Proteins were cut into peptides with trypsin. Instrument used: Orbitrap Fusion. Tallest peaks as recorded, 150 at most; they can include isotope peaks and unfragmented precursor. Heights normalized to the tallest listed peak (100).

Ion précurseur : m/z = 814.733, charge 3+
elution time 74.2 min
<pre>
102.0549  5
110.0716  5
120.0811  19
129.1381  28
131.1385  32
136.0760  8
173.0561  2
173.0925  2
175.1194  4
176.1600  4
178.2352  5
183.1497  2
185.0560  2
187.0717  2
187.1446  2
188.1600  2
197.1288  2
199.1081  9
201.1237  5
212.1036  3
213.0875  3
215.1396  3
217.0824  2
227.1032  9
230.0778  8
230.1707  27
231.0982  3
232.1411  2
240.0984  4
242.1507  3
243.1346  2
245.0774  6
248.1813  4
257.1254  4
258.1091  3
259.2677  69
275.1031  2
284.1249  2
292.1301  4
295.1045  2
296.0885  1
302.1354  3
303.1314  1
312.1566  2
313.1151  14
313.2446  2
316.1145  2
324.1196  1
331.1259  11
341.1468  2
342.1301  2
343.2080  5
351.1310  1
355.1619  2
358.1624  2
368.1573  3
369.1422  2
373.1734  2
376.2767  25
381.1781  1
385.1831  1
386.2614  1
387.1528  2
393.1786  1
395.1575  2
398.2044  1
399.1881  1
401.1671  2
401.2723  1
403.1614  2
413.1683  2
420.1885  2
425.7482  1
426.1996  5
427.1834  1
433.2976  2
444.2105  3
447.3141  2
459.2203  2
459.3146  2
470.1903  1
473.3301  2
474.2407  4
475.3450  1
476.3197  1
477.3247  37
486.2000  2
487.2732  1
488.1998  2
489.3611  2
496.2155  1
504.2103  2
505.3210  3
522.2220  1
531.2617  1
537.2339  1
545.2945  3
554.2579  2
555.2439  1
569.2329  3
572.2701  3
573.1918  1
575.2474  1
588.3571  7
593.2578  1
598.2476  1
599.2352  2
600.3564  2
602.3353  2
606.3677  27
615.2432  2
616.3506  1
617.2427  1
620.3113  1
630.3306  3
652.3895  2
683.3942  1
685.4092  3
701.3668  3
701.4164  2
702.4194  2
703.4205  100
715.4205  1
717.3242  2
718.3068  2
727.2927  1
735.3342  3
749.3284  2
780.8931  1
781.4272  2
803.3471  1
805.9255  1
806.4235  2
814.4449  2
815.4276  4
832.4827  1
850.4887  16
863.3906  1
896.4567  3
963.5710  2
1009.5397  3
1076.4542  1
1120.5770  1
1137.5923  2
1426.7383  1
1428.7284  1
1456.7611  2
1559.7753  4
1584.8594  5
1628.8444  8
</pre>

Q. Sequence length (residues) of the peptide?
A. Residue count: 19.

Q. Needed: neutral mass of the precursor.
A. It comes to 2441.177 Da, via (m/z − 1.00728) × 3.

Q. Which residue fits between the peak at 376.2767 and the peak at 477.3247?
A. The difference is 101.0480, which corresponds to threonine (T), residue mass 101.0477.

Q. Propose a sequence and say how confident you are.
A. DNTLQYQTEAADELFPETK(+229.16), probability 0.99

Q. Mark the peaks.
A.
m/z 376.2767: y1
m/z 477.3247: y2
m/z 606.3677: y3
m/z 703.4205: y4
m/z 850.4887: y5
m/z 425.7482: y5++
m/z 963.5710: y6
m/z 230.0778: b2
m/z 331.1259: b3
m/z 444.2105: b4
m/z 572.2701: b5
m/z 735.3342: b6
m/z 863.3906: b7
m/z 459.3146: y2-H2O
m/z 588.3571: y3-H2O
m/z 685.4092: y4-H2O
m/z 343.2080: y4-H2O++
m/z 832.4827: y5-H2O
m/z 313.1151: b3-H2O
m/z 426.1996: b4-H2O
m/z 427.1834: b4-NH3
m/z 554.2579: b5-H2O
m/z 555.2439: b5-NH3
m/z 717.3242: b6-H2O
m/z 718.3068: b6-NH3
m/z 1076.4542: b9-NH3
m/z 303.1314: a3
m/z 187.0717: internal-AD
m/z 187.1446: internal-TL-CO
m/z 197.1288: internal-TL-H2O
m/z 199.1081: internal-PE-CO
m/z 213.0875: internal-TE-H2O
m/z 215.1396: internal-TL
m/z 217.0824: internal-DE-CO
m/z 227.1032: internal-PE
m/z 231.0982: internal-TE
m/z 242.1507: internal-LQ
m/z 243.1346: internal-EL
m/z 245.0774: internal-DE
m/z 258.1091: internal-AAD
m/z 284.1249: internal-TEA-H2O
m/z 292.1301: internal-QY
m/z 302.1354: internal-TEA
m/z 316.1145: internal-ADE
m/z 358.1624: internal-DEL
m/z 373.1734: internal-TEAA
m/z 387.1528: internal-EAAD
m/z 393.1786: internal-YQT
m/z 420.1885: internal-QYQ
m/z 522.2220: internal-YQTE
m/z 102.0549: immonium E
m/z 120.0811: immonium F
m/z 136.0760: immonium Y
m/z 230.1707: cleaved tag
m/z 129.1381: reporter ion
m/z 131.1385: reporter ion

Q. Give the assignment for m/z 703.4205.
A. mz=703.4205; ion=y4; description=the last 4 residues (PETK), charge 1+

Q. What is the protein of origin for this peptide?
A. Uncharacterized membrane protein YndM (yndM, O31816), residues 156 to 174.

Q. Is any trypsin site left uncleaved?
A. No site was missed.